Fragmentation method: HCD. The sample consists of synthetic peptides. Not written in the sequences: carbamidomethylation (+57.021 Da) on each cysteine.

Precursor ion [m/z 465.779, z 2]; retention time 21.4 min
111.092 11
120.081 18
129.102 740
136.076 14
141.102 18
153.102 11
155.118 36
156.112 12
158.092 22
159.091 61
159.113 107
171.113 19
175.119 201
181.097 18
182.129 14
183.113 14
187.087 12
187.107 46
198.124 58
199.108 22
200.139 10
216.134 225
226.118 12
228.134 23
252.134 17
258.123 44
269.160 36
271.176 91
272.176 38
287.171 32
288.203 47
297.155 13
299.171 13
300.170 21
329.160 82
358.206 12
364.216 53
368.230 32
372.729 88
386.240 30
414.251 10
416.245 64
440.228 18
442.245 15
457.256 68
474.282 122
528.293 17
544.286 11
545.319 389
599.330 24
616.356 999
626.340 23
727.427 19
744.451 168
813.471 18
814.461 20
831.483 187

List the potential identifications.
VSKAAWIR
Probability: 0.99

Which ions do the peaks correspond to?
| m/z | ion |
|---|---|
| 158.092 | y(1)-17 |
| 159.091 | imm. W |
| 159.113 | a(2) |
| 175.119 | y(1) |
| 187.107 | b(2) |
| 198.124 | internal-SK-18 |
| 200.139 | internal-KA |
| 216.134 | internal-SK |
| 258.123 | internal-AW |
| 269.160 | internal-SKA-18 |
| 271.176 | y(2)-17 |
| 287.171 | internal-SKA |
| 288.203 | y(2) |
| 300.170 | y(5)-17^2 |
| 329.160 | internal-AAW |
| 358.206 | internal-SKAA |
| 364.216 | y(6)-17^2 |
| 368.230 | b(4)-18 |
| 372.729 | y(6)^2 |
| 386.240 | b(4) |
| 416.245 | y(7)^2 |
| 442.245 | internal-AAWI |
| 457.256 | y(3)-17 |
| 474.282 | y(3) |
| 528.293 | y(4)-17 |
| 545.319 | y(4) |
| 599.330 | y(5)-17 |
| 616.356 | y(5) |
| 727.427 | y(6)-17 |
| 744.451 | y(6) |
| 813.471 | y(7)-18 |
| 814.461 | y(7)-17 |
| 831.483 | y(7) |